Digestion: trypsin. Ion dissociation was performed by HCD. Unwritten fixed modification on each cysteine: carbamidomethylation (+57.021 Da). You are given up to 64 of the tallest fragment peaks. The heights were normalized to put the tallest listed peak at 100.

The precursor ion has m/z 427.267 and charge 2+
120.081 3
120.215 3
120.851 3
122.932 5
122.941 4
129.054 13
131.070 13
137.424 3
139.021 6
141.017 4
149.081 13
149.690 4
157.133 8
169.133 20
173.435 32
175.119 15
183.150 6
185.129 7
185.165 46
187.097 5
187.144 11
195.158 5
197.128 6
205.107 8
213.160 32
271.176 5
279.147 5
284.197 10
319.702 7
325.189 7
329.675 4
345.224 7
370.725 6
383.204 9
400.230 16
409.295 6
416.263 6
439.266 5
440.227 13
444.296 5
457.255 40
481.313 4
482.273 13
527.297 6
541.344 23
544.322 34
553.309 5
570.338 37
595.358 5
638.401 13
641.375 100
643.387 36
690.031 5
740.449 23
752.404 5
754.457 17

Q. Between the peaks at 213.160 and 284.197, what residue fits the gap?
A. The step is 71.037; alanine (A) has residue mass 71.037 and matches it.

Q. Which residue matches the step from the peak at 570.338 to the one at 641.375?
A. Gap: 71.037 | Match: alanine (A) | Residue mass: 71.037

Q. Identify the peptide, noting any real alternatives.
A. VLALGPGAR, high, 99%

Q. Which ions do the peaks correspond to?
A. {"157.133": "int LA-CO", "175.119": "y1", "185.129": "int LA", "185.165": "a2", "213.160": "b2", "284.197": "b3", "325.189": "int LGPG", "383.204": "y4-NH3", "400.230": "y4", "440.227": "y5-NH3", "457.255": "y5", "553.309": "y6-NH3", "570.338": "y6", "641.375": "y7", "754.457": "y8"}

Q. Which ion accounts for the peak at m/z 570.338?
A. Identity of m/z 570.338: y6 - the last 6 residues (LGPGAR), charge 1+.

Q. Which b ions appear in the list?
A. b2 and b3.

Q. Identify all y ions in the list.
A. y1, y4, y5, y6, y7 and y8.

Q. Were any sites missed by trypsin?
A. There are none.